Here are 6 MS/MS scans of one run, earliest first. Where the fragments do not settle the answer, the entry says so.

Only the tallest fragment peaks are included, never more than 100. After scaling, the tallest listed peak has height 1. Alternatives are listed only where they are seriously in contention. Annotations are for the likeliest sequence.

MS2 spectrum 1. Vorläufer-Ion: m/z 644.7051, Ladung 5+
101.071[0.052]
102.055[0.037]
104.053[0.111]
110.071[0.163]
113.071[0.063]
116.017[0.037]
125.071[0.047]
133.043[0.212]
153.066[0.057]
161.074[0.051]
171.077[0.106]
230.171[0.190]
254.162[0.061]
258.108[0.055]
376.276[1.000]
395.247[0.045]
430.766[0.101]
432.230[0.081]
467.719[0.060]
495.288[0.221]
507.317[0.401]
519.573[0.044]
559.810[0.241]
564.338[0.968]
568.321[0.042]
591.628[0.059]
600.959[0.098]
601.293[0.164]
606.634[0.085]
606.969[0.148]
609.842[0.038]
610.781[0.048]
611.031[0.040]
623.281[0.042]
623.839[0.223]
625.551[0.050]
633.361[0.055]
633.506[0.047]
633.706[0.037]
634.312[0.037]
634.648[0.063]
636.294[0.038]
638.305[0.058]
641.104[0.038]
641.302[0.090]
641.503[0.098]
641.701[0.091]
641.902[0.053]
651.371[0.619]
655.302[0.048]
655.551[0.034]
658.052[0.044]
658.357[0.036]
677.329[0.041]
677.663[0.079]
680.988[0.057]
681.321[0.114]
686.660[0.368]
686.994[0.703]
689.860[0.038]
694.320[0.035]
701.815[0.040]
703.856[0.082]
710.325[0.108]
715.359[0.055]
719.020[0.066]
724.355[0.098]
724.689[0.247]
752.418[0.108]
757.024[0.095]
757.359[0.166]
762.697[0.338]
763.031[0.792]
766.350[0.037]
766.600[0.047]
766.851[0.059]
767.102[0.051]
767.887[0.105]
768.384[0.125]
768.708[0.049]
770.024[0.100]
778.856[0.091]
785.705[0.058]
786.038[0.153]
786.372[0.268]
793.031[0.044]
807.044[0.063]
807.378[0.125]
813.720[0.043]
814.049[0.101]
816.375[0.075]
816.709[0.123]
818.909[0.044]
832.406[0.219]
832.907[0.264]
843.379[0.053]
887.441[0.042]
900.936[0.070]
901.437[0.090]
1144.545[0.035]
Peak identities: 376.276 y1; 507.317 y2; 254.162 y2^2; 564.338 y3; 651.371 y4; 752.418 y5; 710.325 y10^2; 778.856 y11^2; 519.573 y11^3; 843.379 y12^2; 432.230 b2; 395.247 b3^2; 430.766 b4^2; 495.288 b5^2; 559.810 b6^2; 623.839 b7^2; 703.856 b8^2; 767.887 b9^2; 832.406 b10^2; 900.936 b11^2; 600.959 b11^3; 686.660 b13^3; 724.355 b14^3; 770.024 b15^3; 633.361 y4-18; 701.815 y10-17^2; 641.104 precursor-18^5; 641.302 precursor-17^5; 258.108 internal EQ; 101.071 imm(Q); 102.055 imm(E); 104.053 imm(M); 110.071 imm(H); 133.043 imm(C(cam)); 230.171 intact tag; 601.293 b11^3 iso1; 641.503 precursor-17^5 iso1; 641.701 precursor-17^5 iso2; 641.902 precursor-17^5 iso3; 686.994 b13^3 iso1; 724.689 b14^3 iso1; 768.384 b9^2 iso1; 832.907 b10^2 iso1; 901.437 b11^2 iso1
Call: [TMT6plex]-SDK[TMT6plex]AEEQC[Carbamidomethyl]QEHQELDC[Carbamidomethyl]TSGMK[TMT6plex] + a sodium ion in place of a proton (+21.982 Da) (site open)
Confidence in the match: 90%
Not ruled out: none
Protein: A-kinase anchor protein 4 (AKAP4, Q5JQC9); Taxon: Homo sapiens

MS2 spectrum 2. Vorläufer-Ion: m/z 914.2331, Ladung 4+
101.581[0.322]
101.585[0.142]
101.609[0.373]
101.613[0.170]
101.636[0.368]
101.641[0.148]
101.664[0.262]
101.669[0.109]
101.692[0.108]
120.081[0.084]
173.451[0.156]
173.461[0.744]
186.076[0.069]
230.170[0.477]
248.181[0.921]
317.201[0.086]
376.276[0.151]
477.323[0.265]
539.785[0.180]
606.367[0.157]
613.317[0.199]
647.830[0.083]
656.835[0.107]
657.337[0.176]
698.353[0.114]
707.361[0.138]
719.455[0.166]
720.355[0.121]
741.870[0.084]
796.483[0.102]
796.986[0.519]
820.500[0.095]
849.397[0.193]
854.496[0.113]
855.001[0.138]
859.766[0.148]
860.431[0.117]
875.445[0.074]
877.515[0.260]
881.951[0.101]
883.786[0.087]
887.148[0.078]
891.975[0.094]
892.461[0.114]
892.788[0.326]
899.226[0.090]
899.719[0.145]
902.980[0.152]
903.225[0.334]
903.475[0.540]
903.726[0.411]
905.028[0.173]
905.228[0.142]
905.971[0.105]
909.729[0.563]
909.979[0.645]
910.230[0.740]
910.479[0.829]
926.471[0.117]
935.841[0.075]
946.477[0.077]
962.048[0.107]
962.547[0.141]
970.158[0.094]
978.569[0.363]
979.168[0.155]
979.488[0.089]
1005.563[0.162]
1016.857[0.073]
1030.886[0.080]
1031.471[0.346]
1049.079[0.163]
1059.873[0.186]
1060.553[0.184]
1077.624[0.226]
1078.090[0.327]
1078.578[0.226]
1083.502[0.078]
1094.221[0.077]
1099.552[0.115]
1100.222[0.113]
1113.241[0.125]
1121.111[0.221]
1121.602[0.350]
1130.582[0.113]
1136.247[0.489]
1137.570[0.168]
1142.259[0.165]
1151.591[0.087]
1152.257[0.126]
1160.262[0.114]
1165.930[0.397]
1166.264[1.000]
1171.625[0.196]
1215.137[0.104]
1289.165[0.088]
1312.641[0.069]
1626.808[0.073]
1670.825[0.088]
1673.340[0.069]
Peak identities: 376.276 y1; 477.323 y2; 606.367 y3; 719.455 y4; 820.500 y5; 877.515 y6; 978.569 y7; 1077.624 y8; 796.986 y11^2; 854.496 y12^2; 905.028 y13^2; 962.048 y14^2; 1005.563 y15^2; 1049.079 y16^2; 1121.111 y18^2; 1171.625 y19^2; 1215.137 y20^2; 613.317 b9^2; 1312.641 b10; 656.835 b10^2; 707.361 b11^2; 1031.471 b18^2; 859.766 b21^3; 892.788 b22^3; 926.471 b23^3; 979.168 b25^3; 1016.857 b26^3; 1059.873 b27^3; 647.830 b10-18^2; 698.353 b11-18^2; 741.870 b12-18^2; 909.729 precursor-18^4; 909.979 precursor-17^4; 120.081 imm(F); 230.170 intact tag; 855.001 y12^2 iso1; 910.230 precursor-17^4 iso1; 910.479 precursor-17^4 iso2; 962.547 y14^2 iso1
Call: TK[TMT6plex]SC[Carbamidomethyl]SGVEFSTSGSSNTDTGK[TMT6plex]VTGTLETK[TMT6plex]
Confidence in the match: 90%
Not ruled out: none
Formula: C144[13C]12H260N37[15N]3O57S; Precursor error: +8.8 ppm; Protein: Non-selective voltage-gated ion channel VDAC2 (VDAC2, P45880); Taxon: Homo sapiens

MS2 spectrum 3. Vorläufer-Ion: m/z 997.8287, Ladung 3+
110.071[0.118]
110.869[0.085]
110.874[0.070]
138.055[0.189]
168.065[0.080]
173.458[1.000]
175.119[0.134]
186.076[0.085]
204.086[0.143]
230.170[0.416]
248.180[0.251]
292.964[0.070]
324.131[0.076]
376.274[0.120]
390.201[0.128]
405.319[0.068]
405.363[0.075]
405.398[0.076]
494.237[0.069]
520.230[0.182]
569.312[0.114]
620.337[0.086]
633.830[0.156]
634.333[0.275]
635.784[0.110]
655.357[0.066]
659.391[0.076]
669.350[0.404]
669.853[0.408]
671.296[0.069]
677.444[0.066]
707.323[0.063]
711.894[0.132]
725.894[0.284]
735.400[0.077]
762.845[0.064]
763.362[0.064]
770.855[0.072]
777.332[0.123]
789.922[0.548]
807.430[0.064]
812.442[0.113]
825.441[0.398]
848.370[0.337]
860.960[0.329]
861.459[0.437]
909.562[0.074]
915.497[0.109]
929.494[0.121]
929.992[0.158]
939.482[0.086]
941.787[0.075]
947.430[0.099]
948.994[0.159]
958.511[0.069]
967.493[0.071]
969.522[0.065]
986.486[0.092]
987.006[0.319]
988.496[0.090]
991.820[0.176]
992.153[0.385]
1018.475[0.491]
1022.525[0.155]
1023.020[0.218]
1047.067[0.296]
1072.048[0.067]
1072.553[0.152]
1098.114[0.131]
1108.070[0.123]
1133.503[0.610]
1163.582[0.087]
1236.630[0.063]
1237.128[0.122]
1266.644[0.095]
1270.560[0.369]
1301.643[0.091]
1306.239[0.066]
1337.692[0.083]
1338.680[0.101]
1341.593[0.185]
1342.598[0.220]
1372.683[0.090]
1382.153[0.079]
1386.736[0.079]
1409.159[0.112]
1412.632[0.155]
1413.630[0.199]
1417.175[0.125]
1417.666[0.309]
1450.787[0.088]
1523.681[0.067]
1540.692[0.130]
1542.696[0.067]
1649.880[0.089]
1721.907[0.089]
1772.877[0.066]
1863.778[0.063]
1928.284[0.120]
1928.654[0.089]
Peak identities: 175.119 y1; 520.230 y4; 777.332 y6; 848.370 y7; 947.430 y8; 1018.475 y9; 1133.503 y10; 1270.560 y11; 635.784 y11^2; 1341.593 y12; 671.296 y12^2; 1412.632 y13; 1540.692 y14; 770.855 y14^2; 390.201 b1; 569.312 b5^2; 1266.644 b6; 633.830 b6^2; 1337.692 b7; 669.350 b7^2; 1450.787 b8; 725.894 b8^2; 789.922 b9^2; 1649.880 b10; 825.441 b10^2; 860.960 b11^2; 929.494 b12^2; 987.006 b13^2; 1022.525 b14^2; 1072.048 b15^2; 1523.681 y14-17; 991.820 precursor-17^3; 324.131 internal AHD; 110.071 imm(H); 230.170 intact tag; 634.333 b6^2 iso1; 669.853 b7^2 iso1; 861.459 b11^2 iso1; 929.992 b12^2 iso1; 992.153 precursor-17^3 iso1; 1023.020 b14^2 iso1; 1072.553 b15^2 iso1; 1342.598 y12 iso1; 1413.630 y13 iso1
Call: [TMT6plex]-C[Carbamidomethyl]FEK[TMT6plex]NEAIQAAHDAVAQEGQC[Carbamidomethyl]R at M+1
Confidence in the match: 99%
Not ruled out: none
Formula: C119[13C]8H202N36[15N]2O41S2; Protein: Ubiquitin carboxyl-terminal hydrolase isozyme L1 (UCHL1, P09936); Taxon: Homo sapiens

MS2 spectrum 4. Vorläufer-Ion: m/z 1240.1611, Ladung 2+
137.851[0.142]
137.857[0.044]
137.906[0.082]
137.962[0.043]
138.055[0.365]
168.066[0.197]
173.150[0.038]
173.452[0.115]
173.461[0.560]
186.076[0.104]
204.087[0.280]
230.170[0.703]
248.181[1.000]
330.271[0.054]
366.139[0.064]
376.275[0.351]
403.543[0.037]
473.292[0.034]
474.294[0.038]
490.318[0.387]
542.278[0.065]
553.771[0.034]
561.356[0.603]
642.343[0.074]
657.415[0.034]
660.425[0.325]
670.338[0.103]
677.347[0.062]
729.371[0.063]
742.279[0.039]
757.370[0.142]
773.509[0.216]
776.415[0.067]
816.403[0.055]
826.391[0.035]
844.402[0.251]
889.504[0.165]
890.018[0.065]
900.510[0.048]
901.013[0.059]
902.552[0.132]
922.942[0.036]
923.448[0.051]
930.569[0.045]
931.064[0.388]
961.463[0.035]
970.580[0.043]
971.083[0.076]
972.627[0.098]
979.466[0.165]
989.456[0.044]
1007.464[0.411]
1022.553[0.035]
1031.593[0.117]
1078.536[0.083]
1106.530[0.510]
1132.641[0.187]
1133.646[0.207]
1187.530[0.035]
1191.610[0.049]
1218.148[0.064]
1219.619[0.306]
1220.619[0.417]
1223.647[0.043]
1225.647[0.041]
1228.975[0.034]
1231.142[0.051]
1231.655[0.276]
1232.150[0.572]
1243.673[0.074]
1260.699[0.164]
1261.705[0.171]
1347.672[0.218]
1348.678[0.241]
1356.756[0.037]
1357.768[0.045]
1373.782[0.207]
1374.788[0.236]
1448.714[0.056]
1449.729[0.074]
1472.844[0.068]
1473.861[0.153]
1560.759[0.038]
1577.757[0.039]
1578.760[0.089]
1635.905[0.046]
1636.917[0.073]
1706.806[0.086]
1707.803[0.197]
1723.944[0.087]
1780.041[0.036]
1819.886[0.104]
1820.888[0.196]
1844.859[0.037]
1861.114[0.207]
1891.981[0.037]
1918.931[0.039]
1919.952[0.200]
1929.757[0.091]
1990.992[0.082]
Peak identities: 376.275 y1; 490.318 y2; 561.356 y3; 660.425 y4; 773.509 y5; 902.552 y6; 1031.593 y7; 1132.641 y8; 1260.699 y9; 1373.782 y10; 1472.844 y11; 1635.905 y12; 542.278 b4; 670.338 b5; 757.370 b6; 844.402 b7; 1007.464 b8; 1106.530 b9; 1219.619 b10; 1347.672 b11; 1448.714 b12; 1577.757 b13; 1706.806 b14; 1819.886 b15; 473.292 y2-17; 1243.673 y9-17; 1356.756 y10-17; 826.391 b7-18; 989.456 b8-18; 642.343 a5; 729.371 a6; 816.403 a7; 979.466 a8; 1078.536 a9; 1231.142 precursor-18^2; 1231.655 precursor-17^2; 230.170 intact tag; 1133.646 y8 iso1; 1220.619 b10 iso1; 1232.150 precursor-17^2 iso1; 1261.705 y9 iso1; 1348.678 b11 iso1; 1357.768 y10-17 iso1; 1374.788 y10 iso1; 1449.729 b12 iso1; 1636.917 y12 iso1; 1820.888 b15 iso1
Call: [TMT6plex]-Q[Ammonia-loss]GGSQSSYVLQTEELVANK[TMT6plex]
Confidence in the match: 55%
Not ruled out: [TMT6plex]-QGGSQ[Ammonia-loss]SSYVLQTEELVANK[TMT6plex] [15%]

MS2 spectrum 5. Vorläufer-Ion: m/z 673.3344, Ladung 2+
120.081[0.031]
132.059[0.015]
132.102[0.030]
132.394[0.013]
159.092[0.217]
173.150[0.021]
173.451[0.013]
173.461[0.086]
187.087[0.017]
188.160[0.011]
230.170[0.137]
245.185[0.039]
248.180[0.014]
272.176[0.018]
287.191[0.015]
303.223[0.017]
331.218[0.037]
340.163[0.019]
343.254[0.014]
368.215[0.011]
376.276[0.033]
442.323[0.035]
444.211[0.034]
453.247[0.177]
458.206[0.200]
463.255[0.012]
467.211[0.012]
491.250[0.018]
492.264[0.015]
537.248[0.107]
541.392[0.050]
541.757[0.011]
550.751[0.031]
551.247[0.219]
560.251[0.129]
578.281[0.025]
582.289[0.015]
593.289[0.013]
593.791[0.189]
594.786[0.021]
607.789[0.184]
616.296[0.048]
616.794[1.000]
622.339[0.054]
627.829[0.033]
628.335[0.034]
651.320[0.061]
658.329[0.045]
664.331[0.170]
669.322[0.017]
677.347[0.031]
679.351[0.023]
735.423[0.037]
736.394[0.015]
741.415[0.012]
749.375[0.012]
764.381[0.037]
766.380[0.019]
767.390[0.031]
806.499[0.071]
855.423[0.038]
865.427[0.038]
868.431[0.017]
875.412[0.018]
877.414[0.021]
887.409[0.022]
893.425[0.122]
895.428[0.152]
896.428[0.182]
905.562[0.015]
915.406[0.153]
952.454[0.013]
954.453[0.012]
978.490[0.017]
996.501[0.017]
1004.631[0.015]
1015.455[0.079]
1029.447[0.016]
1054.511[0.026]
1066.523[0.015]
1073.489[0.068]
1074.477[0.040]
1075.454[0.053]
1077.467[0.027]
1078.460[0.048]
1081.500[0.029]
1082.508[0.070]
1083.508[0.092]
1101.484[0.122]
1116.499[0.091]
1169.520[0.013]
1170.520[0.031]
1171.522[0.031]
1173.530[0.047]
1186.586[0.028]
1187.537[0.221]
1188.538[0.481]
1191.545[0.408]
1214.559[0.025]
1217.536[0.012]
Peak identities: 132.102 y1; 245.185 y2; 582.289 y4; 669.322 y5; 855.423 y7; 1015.455 y8; 331.218 b1; 491.250 b2; 578.281 b3; 677.347 b4; 764.381 b5; 915.406 b6; 1101.484 b7; 1214.559 b8; 303.223 a1; 463.255 a2; 887.409 a6; 1073.489 a7; 664.331 precursor-18^2; 159.092 imm(W); 230.170 intact tag
Call: [TMT6plex]-TC[Carbamidomethyl]SVSEWII + a sodium ion in place of a proton (+21.982 Da) (site open)
Confidence in the match: 75%
Not ruled out: none

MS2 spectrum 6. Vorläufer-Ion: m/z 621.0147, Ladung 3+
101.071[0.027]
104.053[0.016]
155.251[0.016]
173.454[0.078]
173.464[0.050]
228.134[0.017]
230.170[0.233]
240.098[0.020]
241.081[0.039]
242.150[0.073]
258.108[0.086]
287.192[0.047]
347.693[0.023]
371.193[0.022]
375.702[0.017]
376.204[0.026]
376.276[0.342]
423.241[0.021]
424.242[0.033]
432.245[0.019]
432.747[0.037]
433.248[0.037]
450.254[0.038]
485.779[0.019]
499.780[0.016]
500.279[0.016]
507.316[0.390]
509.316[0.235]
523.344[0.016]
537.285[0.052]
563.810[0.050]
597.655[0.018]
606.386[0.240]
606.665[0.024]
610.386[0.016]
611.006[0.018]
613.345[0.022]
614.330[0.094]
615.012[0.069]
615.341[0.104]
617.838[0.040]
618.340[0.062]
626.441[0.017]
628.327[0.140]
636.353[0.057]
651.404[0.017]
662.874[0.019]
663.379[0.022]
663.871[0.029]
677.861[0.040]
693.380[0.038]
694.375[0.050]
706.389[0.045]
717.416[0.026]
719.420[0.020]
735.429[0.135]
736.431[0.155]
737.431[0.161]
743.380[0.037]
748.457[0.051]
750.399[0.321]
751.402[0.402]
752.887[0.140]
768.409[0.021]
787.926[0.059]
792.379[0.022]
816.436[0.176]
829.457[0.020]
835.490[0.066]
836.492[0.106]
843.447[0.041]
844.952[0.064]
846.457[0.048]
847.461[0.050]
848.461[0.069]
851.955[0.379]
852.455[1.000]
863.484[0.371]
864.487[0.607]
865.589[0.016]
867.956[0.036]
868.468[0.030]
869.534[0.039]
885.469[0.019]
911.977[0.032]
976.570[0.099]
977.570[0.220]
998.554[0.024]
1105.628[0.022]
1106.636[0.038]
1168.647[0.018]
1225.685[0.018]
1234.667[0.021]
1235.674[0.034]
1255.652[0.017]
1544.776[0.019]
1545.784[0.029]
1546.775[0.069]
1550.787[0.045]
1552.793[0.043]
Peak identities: 376.276 y1; 507.316 y2; 606.386 y3; 885.469 y5; 998.554 y6; 499.780 y6^2; 1225.685 y9; 613.345 y9^2; 662.874 y10^2; 706.389 y11^2; 787.926 y12^2; 287.192 b1; 450.254 b2; 537.285 b3; 636.353 b4; 693.380 b5; 750.399 b6; 863.484 b7; 976.570 b8; 1255.652 b10; 432.245 b2-18; 618.340 b4-18; 835.490 a7; 615.012 precursor-18^3; 615.341 precursor-17^3; 228.134 internal GGL; 101.071 imm(Q); 104.053 imm(M); 230.170 intact tag; 500.279 y6^2 iso1; 663.379 y10^2 iso1
Call: [TMT6plex]-GYSVGGLLQEVMK[TMT6plex] and a sodium ion in place of a proton (+21.982 Da), position not fixed by the fragments
Confidence in the match: 90%
Not ruled out: none
Protein: A-kinase anchor protein 4 (AKAP4, Q5JQC9); Taxon: Homo sapiens

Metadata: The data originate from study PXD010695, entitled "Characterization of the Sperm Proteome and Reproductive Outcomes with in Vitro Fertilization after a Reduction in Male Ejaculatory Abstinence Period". Sample source (organism): Homo sapiens. Conditions of this sample: material: sperm from semen; clinical group: normal. The proteins underwent trypsin digestion. Fragmentation by HCD; spectra measured on Orbitrap Fusion.